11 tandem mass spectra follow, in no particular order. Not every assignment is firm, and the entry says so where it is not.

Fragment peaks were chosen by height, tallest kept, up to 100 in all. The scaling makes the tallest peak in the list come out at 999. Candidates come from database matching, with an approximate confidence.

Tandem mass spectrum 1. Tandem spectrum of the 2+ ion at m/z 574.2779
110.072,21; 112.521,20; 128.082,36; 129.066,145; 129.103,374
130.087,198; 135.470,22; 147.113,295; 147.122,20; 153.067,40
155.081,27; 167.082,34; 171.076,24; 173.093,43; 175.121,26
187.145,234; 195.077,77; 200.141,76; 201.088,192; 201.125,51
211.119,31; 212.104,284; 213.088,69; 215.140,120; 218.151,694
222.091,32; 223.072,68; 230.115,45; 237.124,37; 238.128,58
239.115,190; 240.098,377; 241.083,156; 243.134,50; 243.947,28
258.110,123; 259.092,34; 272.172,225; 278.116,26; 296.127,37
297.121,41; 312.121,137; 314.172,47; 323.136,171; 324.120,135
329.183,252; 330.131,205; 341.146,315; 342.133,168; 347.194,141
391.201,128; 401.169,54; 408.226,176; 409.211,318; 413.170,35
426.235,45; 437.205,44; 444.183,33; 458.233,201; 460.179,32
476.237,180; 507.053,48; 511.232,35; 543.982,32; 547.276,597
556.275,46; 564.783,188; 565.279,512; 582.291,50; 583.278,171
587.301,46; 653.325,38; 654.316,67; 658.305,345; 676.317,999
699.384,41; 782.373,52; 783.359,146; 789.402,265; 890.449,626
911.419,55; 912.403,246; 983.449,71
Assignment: Q[+0.9840]QTLEAEEAK (possible); else QQ[+0.9840]TLEAEEAK (unlikely)
The fragments leave the site open.
Source protein: Drebrin (DBN1, Q16643) | Species: Homo sapiens
Assigned peaks under the best match: y6+ at 676.317, y2+ at 218.151, y8+ at 890.449, y5+ at 547.276, prec-H2O++ at 565.279, b2-H2O+ at 240.098, y1-H2O+ at 129.103, y6-H2O+ at 658.305, b3-H2O+ at 341.146, y1+ at 147.113, y7+ at 789.402, y3-H2O+ at 329.183, b8-H2O+ at 912.403, internal-TL-CO at 187.145, internal-EAE at 330.131, y1-NH3+ at 130.087, internal-EA at 201.088, y4+ at 476.237, b5-H2O+ at 583.278, b3-NH3+ at 342.133, b2-NH3+ at 241.083, b7-H2O+ at 783.359, y3+ at 347.194, internal-EAE-H2O at 312.121, b2+ at 258.110, internal-TL at 215.140, y2-H2O+ at 200.141, b6-H2O+ at 654.316, internal-AEEA at 401.169, y2-NH3+ at 201.125, internal-LE at 243.134, internal-LEA at 314.172, a2+ at 230.115, internal-EA-CO at 173.093, internal-EE at 259.092

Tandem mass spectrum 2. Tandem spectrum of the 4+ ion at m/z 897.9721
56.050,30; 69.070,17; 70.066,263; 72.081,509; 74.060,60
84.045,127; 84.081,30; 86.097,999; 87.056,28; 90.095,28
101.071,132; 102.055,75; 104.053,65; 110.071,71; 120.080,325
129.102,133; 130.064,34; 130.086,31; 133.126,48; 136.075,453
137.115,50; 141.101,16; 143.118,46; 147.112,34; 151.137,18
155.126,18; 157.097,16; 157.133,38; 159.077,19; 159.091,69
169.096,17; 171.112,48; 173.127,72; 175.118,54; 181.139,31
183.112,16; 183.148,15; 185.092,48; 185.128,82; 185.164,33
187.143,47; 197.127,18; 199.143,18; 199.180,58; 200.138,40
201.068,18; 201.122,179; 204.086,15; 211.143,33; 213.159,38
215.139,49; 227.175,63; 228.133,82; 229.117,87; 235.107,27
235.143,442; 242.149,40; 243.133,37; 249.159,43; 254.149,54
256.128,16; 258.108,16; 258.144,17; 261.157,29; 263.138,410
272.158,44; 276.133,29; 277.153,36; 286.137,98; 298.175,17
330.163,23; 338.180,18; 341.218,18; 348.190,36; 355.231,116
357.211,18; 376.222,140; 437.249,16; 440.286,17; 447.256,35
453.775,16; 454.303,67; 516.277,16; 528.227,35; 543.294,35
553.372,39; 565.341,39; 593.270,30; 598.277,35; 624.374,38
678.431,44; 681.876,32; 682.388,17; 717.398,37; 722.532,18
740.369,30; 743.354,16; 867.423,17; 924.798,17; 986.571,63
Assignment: VYLASLETLDNGKPFQESYALDLDEVIKVYR (probable)
Matched intensity: 72% | Source protein: Aldehyde dehydrogenase X, mitochondrial (ALDH1B1, P30837) | Species: Homo sapiens
Assigned peaks: Imm-L/I at 86.097, Imm-V at 72.081, Imm-Y at 136.075, a2+ at 235.143, b2+ at 263.138, Imm-F at 120.080, Imm-P at 70.066, internal-SL at 201.122, b3+ at 376.222, Imm-Q at 101.071, Imm-E-H2O at 84.045, internal-LD at 229.117, internal-LA at 185.128, Imm-E at 102.055, internal-SL-CO at 173.127, Imm-T at 74.060, internal-LAS-H2O at 254.149, y1+ at 175.118, internal-TL at 215.139, internal-TL-CO at 187.143, internal-LAS at 272.158, y5+ at 678.431, internal-YL-CO at 249.159, y4+ at 565.341, internal-VI at 213.159, internal-LA-CO at 157.133, internal-LE at 243.133, y12++ at 717.398, internal-YLA at 348.190, internal-YL at 277.153, b4+ at 447.256, internal-VI-CO at 185.164, y11++ at 681.876, Imm-K-NH3 at 84.081, internal-FQ at 276.133, Imm-N at 87.056, internal-YA at 235.107, internal-SLE at 330.163, internal-AS at 159.077, internal-TL-H2O at 197.127, y2+ at 338.180, y3+ at 437.249, b5-H2O+ at 516.277, internal-QE at 258.108, y7++ at 453.775, internal-SL-H2O at 183.112

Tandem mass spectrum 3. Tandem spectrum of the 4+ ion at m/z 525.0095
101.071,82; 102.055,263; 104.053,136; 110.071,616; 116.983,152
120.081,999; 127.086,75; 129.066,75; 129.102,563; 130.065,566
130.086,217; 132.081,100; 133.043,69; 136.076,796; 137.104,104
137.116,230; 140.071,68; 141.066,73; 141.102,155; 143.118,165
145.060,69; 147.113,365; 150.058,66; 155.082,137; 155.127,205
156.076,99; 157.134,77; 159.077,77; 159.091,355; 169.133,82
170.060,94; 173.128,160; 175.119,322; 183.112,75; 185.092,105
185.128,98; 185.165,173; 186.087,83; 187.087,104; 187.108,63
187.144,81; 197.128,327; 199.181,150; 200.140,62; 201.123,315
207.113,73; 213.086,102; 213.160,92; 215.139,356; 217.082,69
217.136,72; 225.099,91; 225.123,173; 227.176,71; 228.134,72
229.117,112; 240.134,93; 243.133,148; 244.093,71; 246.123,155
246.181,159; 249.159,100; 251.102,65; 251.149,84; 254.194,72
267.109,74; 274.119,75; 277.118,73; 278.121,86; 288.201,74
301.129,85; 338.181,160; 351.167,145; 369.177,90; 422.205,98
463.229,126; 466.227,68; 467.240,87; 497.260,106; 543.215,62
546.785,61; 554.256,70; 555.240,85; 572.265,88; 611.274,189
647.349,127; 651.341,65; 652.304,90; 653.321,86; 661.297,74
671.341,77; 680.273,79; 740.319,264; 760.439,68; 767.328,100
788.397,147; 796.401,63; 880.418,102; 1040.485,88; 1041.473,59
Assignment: ELGSANVISWN[+0.9840]HHEFEVK (probable); else ELGSANVISWNHHEFEVK via the M+1 peak (unlikely)
A deamidated peptide is hard to tell from a heavier isotope of the unmodified one.
Matched intensity: 35% | Source protein: DnaJ homolog subfamily C member 13 (DNAJC13, O75165) | Species: Homo sapiens
Assigned peaks under the best match: Imm-F at 120.081, Imm-H at 110.071, y1-H2O+ at 129.102, y1+ at 147.113, a2+ at 215.139, Imm-W at 159.091, a1+ at 102.055, y1-NH3+ at 130.086, b2-H2O+ at 225.123, y2+ at 246.181, b2+ at 243.133, y6+ at 788.397, y7++ at 463.229, b4-H2O+ at 369.177, y8+ at 1040.485, b6+ at 572.265, b7-H2O+ at 653.321, b6-NH3+ at 555.240, b7+ at 671.341, b6-H2O+ at 554.256, y5+ at 651.341, internal-HEFE at 543.215

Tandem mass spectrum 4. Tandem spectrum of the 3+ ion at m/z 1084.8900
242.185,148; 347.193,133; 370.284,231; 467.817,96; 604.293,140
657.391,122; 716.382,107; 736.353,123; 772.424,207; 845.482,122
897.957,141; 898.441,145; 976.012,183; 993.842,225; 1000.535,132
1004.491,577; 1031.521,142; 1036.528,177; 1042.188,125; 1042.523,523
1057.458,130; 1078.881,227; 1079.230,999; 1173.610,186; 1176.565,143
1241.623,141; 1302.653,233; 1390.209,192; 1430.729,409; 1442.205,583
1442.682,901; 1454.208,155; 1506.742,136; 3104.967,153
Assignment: KLKGTEDEVEKYSESVKEAQEKLEQAEK (probable)
Matched intensity: 58% | Source protein: Tropomyosin beta chain (TPM2, P07951) | Species: Homo sapiens
Assigned peaks: prec-NH3+++ at 1079.230, y25++ at 1442.205, y26+++ at 1004.491, y12+ at 1430.729, y11+ at 1302.653, b3+ at 370.284, prec-H2O+++ at 1078.881, b7+ at 772.424, y10+ at 1173.610, b17++ at 976.012, b2+ at 242.185, b18-H2O++ at 1031.521, y5+ at 604.293, y3+ at 347.193, b9+ at 1000.535, y27+++ at 1042.188, y7+ at 845.482, b6+ at 657.391

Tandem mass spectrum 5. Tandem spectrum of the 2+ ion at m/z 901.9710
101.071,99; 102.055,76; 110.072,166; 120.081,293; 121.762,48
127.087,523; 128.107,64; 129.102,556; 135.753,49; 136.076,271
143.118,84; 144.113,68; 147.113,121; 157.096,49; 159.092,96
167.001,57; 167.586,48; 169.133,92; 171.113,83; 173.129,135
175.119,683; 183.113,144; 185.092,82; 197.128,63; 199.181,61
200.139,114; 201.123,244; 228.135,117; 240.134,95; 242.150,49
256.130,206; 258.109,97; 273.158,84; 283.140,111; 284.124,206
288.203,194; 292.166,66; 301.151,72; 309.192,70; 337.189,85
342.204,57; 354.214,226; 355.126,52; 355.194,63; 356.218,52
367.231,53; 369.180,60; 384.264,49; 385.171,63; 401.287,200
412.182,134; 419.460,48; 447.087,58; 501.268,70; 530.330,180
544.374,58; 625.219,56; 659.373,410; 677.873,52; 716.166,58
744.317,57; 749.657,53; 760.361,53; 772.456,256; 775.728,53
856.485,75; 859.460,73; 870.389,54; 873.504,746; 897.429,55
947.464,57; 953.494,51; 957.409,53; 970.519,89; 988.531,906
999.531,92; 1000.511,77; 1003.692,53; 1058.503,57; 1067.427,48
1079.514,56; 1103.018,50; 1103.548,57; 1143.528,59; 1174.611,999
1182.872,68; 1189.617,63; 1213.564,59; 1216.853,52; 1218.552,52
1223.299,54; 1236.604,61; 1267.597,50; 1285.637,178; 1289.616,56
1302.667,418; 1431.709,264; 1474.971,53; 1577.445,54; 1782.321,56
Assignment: VTK[+43.0058]EQWDTIEELIR (possible); else [+43.0058]-VTKEQWDTIEELIR (possible)
The fragments leave the site open.
Source protein: 2,4-dienoyl-CoA reductase [(3E)-enoyl-CoA-producing], mitochondrial (DECR1, Q16698) | Species: Homo sapiens
Assigned peaks under the best match: y9+ at 1174.611, y8+ at 988.531, y7+ at 873.504, y1+ at 175.119, y10+ at 1302.667, y5+ at 659.373, y11+ at 1431.709, y6+ at 772.456, b2+ at 201.123, b3-H2O+ at 354.214, y3+ at 401.287, y2+ at 288.203, y4+ at 530.330, y10-NH3+ at 1285.637, b2-H2O+ at 183.113, a2+ at 173.129, internal-K[+43.0058]E-H2O at 283.140, Imm-Q at 101.071, internal-EQ at 258.109, Imm-W at 159.092, y8-H2O+ at 970.519, internal-TK[+43.0058] at 273.158, Imm-E at 102.055, y7-NH3+ at 856.485, internal-K[+43.0058]E at 301.151, b4+ at 501.268, b3-NH3+ at 355.194, internal-ELI at 356.218, y3-NH3+ at 384.264

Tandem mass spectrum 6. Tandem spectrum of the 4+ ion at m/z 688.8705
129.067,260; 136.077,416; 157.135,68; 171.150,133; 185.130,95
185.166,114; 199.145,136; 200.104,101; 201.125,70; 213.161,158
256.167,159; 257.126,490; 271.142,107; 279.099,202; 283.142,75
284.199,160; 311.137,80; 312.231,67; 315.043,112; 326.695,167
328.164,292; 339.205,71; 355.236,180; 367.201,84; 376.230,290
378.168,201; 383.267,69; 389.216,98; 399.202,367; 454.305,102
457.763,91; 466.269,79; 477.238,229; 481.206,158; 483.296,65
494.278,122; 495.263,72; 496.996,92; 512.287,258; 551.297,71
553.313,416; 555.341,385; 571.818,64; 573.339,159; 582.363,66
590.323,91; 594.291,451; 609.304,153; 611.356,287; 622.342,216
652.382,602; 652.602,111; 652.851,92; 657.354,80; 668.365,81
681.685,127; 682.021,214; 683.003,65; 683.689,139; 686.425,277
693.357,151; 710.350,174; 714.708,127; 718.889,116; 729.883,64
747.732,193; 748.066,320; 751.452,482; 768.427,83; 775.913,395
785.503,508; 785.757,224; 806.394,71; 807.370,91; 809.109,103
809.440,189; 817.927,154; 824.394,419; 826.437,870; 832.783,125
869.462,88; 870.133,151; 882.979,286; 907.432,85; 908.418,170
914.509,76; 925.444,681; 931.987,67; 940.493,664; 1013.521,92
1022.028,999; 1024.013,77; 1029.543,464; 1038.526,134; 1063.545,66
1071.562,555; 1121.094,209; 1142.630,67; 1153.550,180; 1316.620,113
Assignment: GAQAAIVVYDITNTDTFARAKNWVK (confident)
Matched intensity: 49% | Source protein: Ras-related protein Rab-5C (RAB5C, P51148) | Species: Homo sapiens
Assigned peaks: y17++ at 1022.028, y14++ at 826.437, y16++ at 940.493, y18++ at 1071.562, b3+ at 257.126, Imm-Y at 136.077, y13++ at 775.913, b5+ at 399.202, y19+++ isotope at 748.066, b4+ at 328.164, b7+ at 611.356, y15++ at 882.979, b2+ at 129.067, b6+ at 512.287, internal-VVYD at 477.238, y17+++ isotope at 682.021, y19++ at 1121.094, internal-VYD at 378.168, y19+++ at 747.732, y21+++ isotope at 809.440, internal-AAIV at 355.236, internal-AIV at 284.199, internal-AAI at 256.167, y14-NH3++ at 817.927, y18+++ at 714.708, y17+++ at 681.685, y22+++ at 832.783, b6-H2O+ at 494.278, y12++ at 718.889, internal-AQA at 271.142, y21+++ at 809.109, y17-NH3++ at 1013.521, b24+++ at 869.462, y11++ at 668.365, b4-NH3+ at 311.137, b6-NH3+ at 495.263, y14+++ at 551.297, internal-AIVV at 383.267, y16-NH3++ at 931.987, internal-IVV at 312.231

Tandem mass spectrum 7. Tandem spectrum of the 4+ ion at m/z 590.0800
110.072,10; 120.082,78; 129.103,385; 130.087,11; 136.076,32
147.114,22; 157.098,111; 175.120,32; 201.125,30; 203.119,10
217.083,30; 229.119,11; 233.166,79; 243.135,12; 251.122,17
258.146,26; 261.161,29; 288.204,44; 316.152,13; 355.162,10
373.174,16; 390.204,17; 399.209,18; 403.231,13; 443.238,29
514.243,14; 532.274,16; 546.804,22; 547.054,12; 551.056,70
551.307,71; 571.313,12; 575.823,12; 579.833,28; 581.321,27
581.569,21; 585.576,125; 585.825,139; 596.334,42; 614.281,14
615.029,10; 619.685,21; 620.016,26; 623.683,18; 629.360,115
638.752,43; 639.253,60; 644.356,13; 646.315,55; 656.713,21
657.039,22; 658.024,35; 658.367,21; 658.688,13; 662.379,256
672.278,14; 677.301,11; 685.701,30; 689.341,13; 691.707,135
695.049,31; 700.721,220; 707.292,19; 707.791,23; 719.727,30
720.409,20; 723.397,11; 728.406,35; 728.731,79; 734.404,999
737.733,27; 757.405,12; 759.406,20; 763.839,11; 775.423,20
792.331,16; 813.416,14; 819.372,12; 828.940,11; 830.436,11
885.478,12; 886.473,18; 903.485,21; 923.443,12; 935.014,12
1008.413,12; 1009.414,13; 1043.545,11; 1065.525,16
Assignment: GVTDVVITREEAERIRSVAEK (probable)
Matched intensity: 64% | Source protein: 2-oxoglutarate and iron-dependent oxygenase domain-containing protein 3 (OGFOD3, Q6PK18) | Species: Homo sapiens
Assigned peaks: y19+++ at 734.404, a2+ at 129.103, y17+++ at 662.379, y18+++ at 700.721, prec-NH3++++ at 585.825, prec-H2O++++ at 585.576, y16+++ at 629.360, b2+ at 157.098, y19++++ isotope at 551.307, y19++++ at 551.056, y15+++ at 596.334, internal-VT at 201.125, internal-TD at 217.083, y10++ at 579.833, b20+++ at 737.733, b3+ at 258.146, y1+ at 147.114, b4+ at 373.174, y11++ at 644.356, internal-VTD at 316.152, b6+ at 571.313, y16-NH3++ at 935.014, y20++++ at 575.823, y15-NH3++ at 885.478, y1-NH3+ at 130.087, y14-NH3++ at 828.940, b4-H2O+ at 355.162

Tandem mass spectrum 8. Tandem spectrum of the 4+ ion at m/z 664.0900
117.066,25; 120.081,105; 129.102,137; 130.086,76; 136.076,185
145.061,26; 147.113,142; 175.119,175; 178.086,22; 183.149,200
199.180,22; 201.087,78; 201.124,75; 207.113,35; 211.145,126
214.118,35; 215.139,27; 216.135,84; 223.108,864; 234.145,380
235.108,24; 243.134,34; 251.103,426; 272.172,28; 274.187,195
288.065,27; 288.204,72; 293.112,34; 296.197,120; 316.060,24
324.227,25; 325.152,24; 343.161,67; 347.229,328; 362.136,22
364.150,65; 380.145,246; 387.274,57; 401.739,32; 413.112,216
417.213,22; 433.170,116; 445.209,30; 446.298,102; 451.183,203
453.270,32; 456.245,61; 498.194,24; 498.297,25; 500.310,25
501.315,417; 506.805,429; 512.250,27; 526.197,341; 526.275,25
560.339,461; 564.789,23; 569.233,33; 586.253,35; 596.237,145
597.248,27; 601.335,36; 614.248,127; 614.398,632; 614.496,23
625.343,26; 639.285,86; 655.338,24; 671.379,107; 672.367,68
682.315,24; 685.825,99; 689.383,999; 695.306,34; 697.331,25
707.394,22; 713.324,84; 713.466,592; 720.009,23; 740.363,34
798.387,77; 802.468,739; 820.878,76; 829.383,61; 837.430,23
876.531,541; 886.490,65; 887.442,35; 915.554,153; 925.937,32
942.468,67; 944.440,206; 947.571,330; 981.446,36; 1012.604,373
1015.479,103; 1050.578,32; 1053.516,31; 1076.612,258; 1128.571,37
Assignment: [+42.0106]-TEISFRPNDPKSYEAYVLNIVR (probable)
Matched intensity: 29% | Source protein: Sodium/potassium-transporting ATPase subunit beta-1 (ATP1B1, P05026) | Species: Homo sapiens
Assigned peaks: y5+ at 614.398, y6+ at 713.466, y7+ at 876.531, y4+ at 501.315, y8+ at 947.571, y9+ at 1076.612, internal-SYE at 380.145, internal-SYEA at 451.183, y2+ at 274.187, Imm-Y at 136.076, y1+ at 175.119, Imm-F at 120.081, internal-YEA at 364.150, y3+ at 387.274, b11-H2O++ at 655.338, y21+++ at 837.430, internal-SYE-H2O at 362.136

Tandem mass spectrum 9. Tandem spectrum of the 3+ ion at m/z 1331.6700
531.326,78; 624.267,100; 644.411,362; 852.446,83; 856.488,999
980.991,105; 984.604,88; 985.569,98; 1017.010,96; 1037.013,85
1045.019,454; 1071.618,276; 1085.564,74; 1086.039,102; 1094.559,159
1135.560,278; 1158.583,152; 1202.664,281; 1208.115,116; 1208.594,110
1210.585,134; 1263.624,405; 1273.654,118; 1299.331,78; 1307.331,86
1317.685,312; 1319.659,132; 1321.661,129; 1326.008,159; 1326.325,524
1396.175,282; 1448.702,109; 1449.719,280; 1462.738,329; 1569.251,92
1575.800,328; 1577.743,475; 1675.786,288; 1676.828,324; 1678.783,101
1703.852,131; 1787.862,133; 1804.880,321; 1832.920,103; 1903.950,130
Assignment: VHEEEIRELQAQLQEQQVQVEMDMSKPDLTAALR via the M+1 peak (probable)
Matched intensity: 70% | Source protein: Desmin (DES, P17661) | Species: Homo sapiens
Assigned peaks: y8+ at 856.488, y14+ at 1577.743, b17++ at 1045.019, b10+ at 1263.624, y6+ at 644.411, b12+ at 1462.738, b13+ at 1575.800, y15+ at 1676.828, y16+ at 1804.880, y12+ at 1317.685, y11+ at 1202.664, b9+ at 1135.560, y10+ at 1071.618, b18++ at 1094.559, b19++ at 1158.583, y16-NH3+ at 1787.862, b14+ at 1703.852, y17+ at 1903.950, b20++ at 1208.115, y13+ at 1448.702, b16++ at 980.991, b15+ at 1832.920, b18-NH3++ at 1086.039, b5+ at 624.267, b14++ at 852.446, y5+ at 531.326, b18-H2O++ at 1085.564

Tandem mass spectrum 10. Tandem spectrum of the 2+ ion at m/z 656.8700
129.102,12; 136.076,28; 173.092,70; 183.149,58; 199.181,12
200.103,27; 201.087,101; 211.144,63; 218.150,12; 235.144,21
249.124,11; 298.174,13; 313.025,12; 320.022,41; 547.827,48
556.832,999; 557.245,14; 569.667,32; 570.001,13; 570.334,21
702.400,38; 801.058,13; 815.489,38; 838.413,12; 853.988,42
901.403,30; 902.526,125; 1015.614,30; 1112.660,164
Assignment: AQ[+0.9840]PLSLEELLAK (confident)
Matched intensity: 84% | Source protein: Probable ATP-dependent RNA helicase DDX23 (DDX23, Q9BUQ8) | Species: Homo sapiens
Assigned peaks: y10++ at 556.832, y10+ at 1112.660, y8+ at 902.526, b2+ at 201.087, a2+ at 173.092, internal-PL at 211.144, internal-PL-CO at 183.149, y10-H2O++ at 547.827, y7+ at 815.489, y6+ at 702.400, y9+ at 1015.614, internal-PLS at 298.174, y2+ at 218.150, y1-H2O+ at 129.102

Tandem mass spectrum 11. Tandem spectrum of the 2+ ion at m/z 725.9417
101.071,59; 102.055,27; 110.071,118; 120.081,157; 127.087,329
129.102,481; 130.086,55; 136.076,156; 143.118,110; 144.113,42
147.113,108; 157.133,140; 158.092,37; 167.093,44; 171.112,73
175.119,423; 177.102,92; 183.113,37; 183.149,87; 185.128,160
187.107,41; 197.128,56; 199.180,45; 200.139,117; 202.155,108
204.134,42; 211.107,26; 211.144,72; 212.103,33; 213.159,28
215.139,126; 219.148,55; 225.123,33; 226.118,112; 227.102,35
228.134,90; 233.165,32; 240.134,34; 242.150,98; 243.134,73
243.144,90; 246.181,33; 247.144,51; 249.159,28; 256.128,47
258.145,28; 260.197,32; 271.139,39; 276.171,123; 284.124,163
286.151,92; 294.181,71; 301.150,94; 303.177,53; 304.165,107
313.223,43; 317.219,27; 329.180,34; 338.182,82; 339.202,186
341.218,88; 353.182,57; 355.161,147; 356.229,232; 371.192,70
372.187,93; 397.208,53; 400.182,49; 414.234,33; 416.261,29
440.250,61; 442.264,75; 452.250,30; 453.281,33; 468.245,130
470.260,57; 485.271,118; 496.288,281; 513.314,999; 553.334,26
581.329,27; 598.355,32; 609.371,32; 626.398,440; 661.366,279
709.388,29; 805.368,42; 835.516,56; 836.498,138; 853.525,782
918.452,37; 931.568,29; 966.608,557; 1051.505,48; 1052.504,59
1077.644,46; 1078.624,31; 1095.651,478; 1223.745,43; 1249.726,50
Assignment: [+43.0058]-IAKEIQVIPLQR (confident)
Matched intensity: 61% | Source protein: Inositol monophosphatase 1 (IMPA1, P29218) | Species: Homo sapiens
Assigned peaks: y4+ at 513.314, y7+ at 853.525, y8+ at 966.608, a1+ at 129.102, y9+ at 1095.651, y5+ at 626.398, y1+ at 175.119, y4-NH3+ at 496.288, b3+ at 356.229, b3-NH3+ at 339.202, y7-NH3+ at 836.498, b4-NH3+ at 468.245, internal-EI-CO at 215.139, b4+ at 485.271, a2+ at 200.139, internal-IQ at 242.150, y2-NH3+ at 286.151, b2+ at 228.134, internal-IQV at 341.218, internal-IP-CO at 183.149, internal-AKEI at 442.264, internal-EI at 243.134, internal-IP at 211.144, internal-EIQ at 371.192, Imm-Q at 101.071, internal-EIQV at 470.260, internal-EIQ-H2O at 353.182, y2+ at 303.177, y9-H2O+ at 1077.644, y10+ at 1223.745, y1-NH3+ at 158.092, internal-KE-H2O at 240.134, internal-AKE at 329.180, internal-EI-H2O at 225.123, y5-NH3+ at 609.371, b5+ at 598.355, y9-NH3+ at 1078.624, y3+ at 416.261, b6-NH3+ at 709.388, internal-VI at 213.159, internal-KE at 258.145, b5-NH3+ at 581.329, Imm-E at 102.055

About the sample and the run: This sample is of Homo sapiens origin. Digest: trypsin. Acquired with HCD fragmentation.